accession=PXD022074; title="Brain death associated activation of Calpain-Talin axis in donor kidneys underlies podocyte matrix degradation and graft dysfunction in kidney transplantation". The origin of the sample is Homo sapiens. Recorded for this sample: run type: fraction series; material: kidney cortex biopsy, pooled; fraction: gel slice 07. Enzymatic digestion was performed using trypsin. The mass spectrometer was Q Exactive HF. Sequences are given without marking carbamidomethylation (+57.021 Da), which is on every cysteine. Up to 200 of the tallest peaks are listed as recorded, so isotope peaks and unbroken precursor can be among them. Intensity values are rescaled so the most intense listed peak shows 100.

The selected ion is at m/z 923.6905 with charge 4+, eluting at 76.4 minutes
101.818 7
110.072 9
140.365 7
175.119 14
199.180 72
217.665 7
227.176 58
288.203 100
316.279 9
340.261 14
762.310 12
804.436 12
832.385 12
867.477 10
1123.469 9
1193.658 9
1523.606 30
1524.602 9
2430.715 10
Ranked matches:
1. LLLLNQFHDVVTGSCIQMVAEEAMCHYEDIR (prob. 0.90)
Mods: only the fixed ones; Chemical formula: C159H251N43O50S4; Matched intensity: 85%; Backbone bonds with an ion: 8 of 30; From protein: Alpha-mannosidase 2C1 (MAN2C1, Q9NTJ4); Residues: 570-600; Order taken from the database: L4-V10, V11-V19, A20-A23, M24-C25, H26-D29
Fragment matches: 110.072 is H immonium | 175.119 is y1 | 199.180 is a2 | 227.176 is b2 | 288.203 is y2 | 340.261 is b3 | 762.310 is y12²⁺ | 832.385 is y6 | 1123.469 is y8 | 1193.658 is b10 | 1523.606 is y12 | 1524.602 is y12 iso1